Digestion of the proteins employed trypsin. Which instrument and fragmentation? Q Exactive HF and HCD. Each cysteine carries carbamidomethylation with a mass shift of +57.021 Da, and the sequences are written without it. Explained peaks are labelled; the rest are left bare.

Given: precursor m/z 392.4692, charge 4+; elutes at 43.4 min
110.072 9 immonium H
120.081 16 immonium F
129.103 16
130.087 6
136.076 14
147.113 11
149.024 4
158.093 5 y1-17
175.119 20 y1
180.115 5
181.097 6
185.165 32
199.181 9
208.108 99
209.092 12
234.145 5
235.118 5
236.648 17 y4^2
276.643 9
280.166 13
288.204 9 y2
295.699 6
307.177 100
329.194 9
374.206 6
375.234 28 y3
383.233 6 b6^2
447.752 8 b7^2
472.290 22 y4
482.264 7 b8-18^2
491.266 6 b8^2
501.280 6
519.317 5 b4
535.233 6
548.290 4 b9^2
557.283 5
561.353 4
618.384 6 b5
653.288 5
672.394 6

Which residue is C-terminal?
Arginine, i.e. R.

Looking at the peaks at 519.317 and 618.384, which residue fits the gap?
Taking the difference yields 99.067, in agreement with valine (V), residue mass 99.068.

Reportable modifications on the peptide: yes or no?
The answer is no.

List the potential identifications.
KRPHVFESNPSIR
Probability correct: 0.99

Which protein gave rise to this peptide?
Nuclear respiratory factor 1 (NRF1, Q16656), residues 92 to 104.